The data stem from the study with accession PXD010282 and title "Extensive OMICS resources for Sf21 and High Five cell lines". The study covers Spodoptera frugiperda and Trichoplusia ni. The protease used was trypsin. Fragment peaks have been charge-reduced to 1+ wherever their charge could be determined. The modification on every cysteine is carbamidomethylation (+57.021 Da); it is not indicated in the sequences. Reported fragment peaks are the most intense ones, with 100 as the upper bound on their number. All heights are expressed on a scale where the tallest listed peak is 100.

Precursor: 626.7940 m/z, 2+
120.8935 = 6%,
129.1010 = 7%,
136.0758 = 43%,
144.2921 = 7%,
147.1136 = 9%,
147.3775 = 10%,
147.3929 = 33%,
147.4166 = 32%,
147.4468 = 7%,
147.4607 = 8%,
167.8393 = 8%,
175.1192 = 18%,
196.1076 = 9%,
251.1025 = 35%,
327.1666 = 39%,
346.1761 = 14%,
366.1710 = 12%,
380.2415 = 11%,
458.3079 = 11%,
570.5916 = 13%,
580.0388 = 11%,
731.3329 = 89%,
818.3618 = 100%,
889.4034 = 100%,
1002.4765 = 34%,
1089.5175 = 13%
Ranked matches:
1. YSLASPENSER 0.99
Molecular formula: C52H81N15O21
Mass error: +0.2 ppm
Intensity explained: 68%
Cleavages seen: 6 of 10
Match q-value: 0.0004
Protein: Uncharacterized protein LOC113496457 (LOC113496457, A0A7E5VT96)
Position in protein: 91-101
Observed mass: 1251.573 Da
Assigned peaks:
175.1192  y1+
731.3329  y6+
366.1710  y6++
818.3618  y7+
889.4034  y8+
1002.4765  y9+
1089.5175  y10+
251.1025  b2+
346.1761  b3-H2O+
136.0758  imm(Y)